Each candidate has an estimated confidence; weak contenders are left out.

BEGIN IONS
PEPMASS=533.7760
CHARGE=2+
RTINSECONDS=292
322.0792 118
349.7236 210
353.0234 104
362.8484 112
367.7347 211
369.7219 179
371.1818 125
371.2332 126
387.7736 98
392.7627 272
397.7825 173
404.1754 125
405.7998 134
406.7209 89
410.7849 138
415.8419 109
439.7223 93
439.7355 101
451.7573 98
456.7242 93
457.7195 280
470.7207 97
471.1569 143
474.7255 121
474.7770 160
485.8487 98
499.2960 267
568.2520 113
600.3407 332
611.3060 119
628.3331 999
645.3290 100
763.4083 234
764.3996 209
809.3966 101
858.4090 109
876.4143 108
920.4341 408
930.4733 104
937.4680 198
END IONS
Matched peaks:
- y4, 568.2520
- y6, 809.3966
- b3, 371.2332
- b4, 499.2960
- b5, 628.3331
- b7, 920.4341
- b5-NH3, 611.3060
- a5, 600.3407
Candidates, best first:
1. TRIQEYEK (98%)
PTMs: none | Formula: C46H75N13O16 | From protein: ATP synthase peripheral stalk subunit d, mitochondrial (ATP5PD, P13620) | Protein positions: 110-117 | Neutral mass: 1065.537 Da

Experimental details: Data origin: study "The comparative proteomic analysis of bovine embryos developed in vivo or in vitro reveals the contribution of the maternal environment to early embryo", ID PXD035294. The sample was prepared from Bos taurus. Sample details: material: pool of 4 embryos; time: 4-6 cell stage. The proteins had been digested by trypsin. Instrument = timsTOF.